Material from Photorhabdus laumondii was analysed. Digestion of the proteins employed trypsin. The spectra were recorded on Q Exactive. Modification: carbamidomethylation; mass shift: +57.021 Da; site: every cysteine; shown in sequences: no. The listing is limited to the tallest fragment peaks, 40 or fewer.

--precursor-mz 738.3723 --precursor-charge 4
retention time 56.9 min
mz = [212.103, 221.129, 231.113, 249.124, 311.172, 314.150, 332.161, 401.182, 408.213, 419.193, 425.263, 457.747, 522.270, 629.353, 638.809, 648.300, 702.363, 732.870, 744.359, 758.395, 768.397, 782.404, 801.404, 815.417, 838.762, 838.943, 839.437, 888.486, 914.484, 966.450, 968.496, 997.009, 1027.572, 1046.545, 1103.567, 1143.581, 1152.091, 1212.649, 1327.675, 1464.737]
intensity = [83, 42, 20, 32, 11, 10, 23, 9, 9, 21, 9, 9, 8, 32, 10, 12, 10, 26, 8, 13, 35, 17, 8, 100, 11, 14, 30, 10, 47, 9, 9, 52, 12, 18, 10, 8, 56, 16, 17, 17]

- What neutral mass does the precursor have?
  Neutral mass = 4 × (m/z − 1.00728) = 2949.460 Da.

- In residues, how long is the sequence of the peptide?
  27 residues in total.

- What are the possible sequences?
  FTTSPNPNVGCVIVHDGQIVGEGFHLR
How sure: high, 99%

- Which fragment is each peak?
  212.103,internal PN
221.129,a_2
231.113,b_2-H2O
249.124,b_2
311.172,internal PNV
332.161,b_3-H2O
408.213,y_7(2+)
419.193,b_4-H2O
425.263,y_3
457.747,y_8(2+)
522.270,internal PNPNV
629.353,y_5
648.300,b_6
732.870,y_13(2+)
758.395,y_6
768.397,y_21(3+)
782.404,y_14(2+)
815.417,y_7
838.762,y_23(3+)
838.943,y_15(2+)
888.486,y_16(2+)
914.484,y_8
968.496,y_17(2+)
997.009,y_18(2+)
1027.572,y_9
1046.545,y_19(2+)
1103.567,y_20(2+)
1143.581,y_21-NH3(2+)
1152.091,y_21(2+)
1212.649,y_11
1327.675,y_12
1464.737,y_13

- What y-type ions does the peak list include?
  y3, y5, y6, y7, y8, y9, y11, y12, y13, y14, y15, y16, y17, y18, y19, y20, y21 and y23.

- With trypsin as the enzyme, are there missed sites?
  None.